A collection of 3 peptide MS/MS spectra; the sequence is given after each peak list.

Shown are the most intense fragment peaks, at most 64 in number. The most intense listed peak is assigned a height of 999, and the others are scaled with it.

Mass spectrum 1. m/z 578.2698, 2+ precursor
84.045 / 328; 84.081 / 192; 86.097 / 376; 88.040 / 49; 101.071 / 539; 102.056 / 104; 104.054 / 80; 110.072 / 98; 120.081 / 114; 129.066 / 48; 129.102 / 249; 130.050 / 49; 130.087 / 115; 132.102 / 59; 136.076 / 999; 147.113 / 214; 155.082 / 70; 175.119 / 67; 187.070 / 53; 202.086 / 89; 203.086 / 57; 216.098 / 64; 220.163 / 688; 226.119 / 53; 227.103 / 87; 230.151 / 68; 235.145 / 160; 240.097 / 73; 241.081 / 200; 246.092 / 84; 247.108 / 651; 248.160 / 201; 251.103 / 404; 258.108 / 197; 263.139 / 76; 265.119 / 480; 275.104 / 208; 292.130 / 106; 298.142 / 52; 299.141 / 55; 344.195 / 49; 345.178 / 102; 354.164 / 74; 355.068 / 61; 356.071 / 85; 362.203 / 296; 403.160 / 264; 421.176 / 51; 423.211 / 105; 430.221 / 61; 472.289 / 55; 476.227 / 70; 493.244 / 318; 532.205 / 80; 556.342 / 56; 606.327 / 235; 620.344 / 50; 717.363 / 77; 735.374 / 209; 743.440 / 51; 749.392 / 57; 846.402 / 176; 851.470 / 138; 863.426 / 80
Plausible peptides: {"EYQELMNTK": 0.99}
Matched intensity: 63%; Protein's organism: Homo sapiens; Order not fixed by the main ion series: E1-Y2
Ions assigned: immonium E-H2O 84.045; immonium K-NH3 84.081; immonium L/I 86.097; immonium Q 101.071; a1+ 102.056; immonium M 104.054; y1-H2O+ 129.102; y1-NH3+ 130.087; immonium Y 136.076; y1+ 147.113; internal NT 216.098; y2-H2O+ 230.151; internal QE-H2O 240.097; internal MN 246.092; y2+ 248.160; internal QE 258.108; a2+ 265.119; b2-H2O+ 275.104; internal YQ 292.130; y3-H2O+ 344.195; y3-NH3+ 345.178; y3+ 362.203; b3-H2O+ 403.160; b3+ 421.176; y7-H2O++ 423.211; y4+ 493.244; b4-H2O+ 532.205; y5+ 606.327; y6-H2O+ 717.363; y6+ 735.374; y7-NH3+ 846.402; y7+ 863.426

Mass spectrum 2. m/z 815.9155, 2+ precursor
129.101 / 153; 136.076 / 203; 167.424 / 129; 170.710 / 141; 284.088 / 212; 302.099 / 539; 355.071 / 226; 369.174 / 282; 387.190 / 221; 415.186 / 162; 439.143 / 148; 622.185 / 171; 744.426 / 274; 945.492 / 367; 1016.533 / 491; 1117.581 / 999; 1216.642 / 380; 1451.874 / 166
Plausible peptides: {"EGDIVTAGQC(+57.02)RPLSK": 0.90}
Matched intensity: 67%; Protein's organism: Toxoplasma gondii; Order not fixed by the main ion series: E1-D3, G8-K15
Ions assigned: y1-H2O+ 129.101; b3-H2O+ 284.088; b3+ 302.099; a4+ 387.190; b4+ 415.186; y8+ 945.492; y9+ 1016.533; y10+ 1117.581; y11+ 1216.642

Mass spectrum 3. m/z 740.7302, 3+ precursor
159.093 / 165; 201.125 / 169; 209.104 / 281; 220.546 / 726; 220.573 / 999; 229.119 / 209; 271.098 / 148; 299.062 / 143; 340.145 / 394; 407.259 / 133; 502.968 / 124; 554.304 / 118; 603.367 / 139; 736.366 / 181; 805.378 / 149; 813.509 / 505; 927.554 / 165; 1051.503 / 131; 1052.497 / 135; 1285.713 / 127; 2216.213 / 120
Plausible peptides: {"AHMPWLSIDLENPLTEILK": 0.90}
Matched intensity: 52%; Protein's organism: Toxoplasma gondii; Order not fixed by the main ion series: A1-H2, P4-L6, S7-D9, L10-E11, P13-L14, T15-K19
Ions assigned: immonium W 159.093; internal LS 201.125; b2+ 209.104; internal ID 229.119; b3+ 340.145; y7++ 407.259; y5+ 603.367; b6+ 736.366; b7-H2O+ 805.378; y7+ 813.509; y8+ 927.554; b9+ 1051.503; b9+ iso1 1052.497

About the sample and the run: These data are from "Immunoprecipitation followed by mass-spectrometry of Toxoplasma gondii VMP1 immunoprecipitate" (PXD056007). organism=Toxoplasma gondii RH. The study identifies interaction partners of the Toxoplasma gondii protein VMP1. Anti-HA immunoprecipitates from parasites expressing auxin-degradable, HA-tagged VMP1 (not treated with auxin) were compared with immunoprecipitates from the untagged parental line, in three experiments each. Digestion enzyme: trypsin. Acquisition details: instrument Q Exactive HF, fragmentation HCD.